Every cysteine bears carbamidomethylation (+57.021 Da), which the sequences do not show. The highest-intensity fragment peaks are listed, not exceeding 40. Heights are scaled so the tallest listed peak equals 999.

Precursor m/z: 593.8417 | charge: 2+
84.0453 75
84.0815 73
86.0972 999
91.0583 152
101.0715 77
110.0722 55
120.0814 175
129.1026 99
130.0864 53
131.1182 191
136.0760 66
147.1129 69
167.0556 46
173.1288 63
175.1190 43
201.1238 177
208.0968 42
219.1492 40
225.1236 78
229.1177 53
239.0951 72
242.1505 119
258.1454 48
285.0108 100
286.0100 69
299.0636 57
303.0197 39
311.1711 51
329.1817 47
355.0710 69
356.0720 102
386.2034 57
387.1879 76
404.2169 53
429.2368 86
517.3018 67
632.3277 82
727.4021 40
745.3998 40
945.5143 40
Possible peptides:
1. IQSLLDIQEK (confidence 0.99)
Modified residues: none; Formula: C52H91N13O18; Mass error: +7.0 ppm; Source protein: Ubiquitin carboxyl-terminal hydrolase 7 (USP7, Q93009); Position in protein: 1024-1033; Stretches of unproven order: I1-Q2, Q8-E9
Peak identities:
m/z 84.0453: E-H2O immonium
m/z 84.0815: K-NH3 immonium
m/z 86.0972: L/I immonium
m/z 101.0715: Q immonium
m/z 129.1026: y_1-H2O
m/z 130.0864: y_1-NH3
m/z 147.1129: y_1
m/z 173.1288: SL-CO internal
m/z 201.1238: SL internal
m/z 225.1236: b_2-NH3
m/z 229.1177: LD internal
m/z 242.1505: b_2
m/z 258.1454: y_2-H2O
m/z 311.1711: b_3-H2O
m/z 329.1817: b_3
m/z 386.2034: y_3-H2O
m/z 387.1879: y_3-NH3
m/z 404.2169: y_3
m/z 429.2368: SLLD internal
m/z 517.3018: y_4
m/z 632.3277: y_5
m/z 727.4021: y_6-H2O
m/z 745.3998: y_6
m/z 945.5143: y_8

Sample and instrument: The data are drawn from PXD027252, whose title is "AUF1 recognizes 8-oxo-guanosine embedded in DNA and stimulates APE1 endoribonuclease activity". The analysed material came from Homo sapiens. Proteins were cut into peptides with trypsin. MS2 spectra: HCD, acquired on Q Exactive.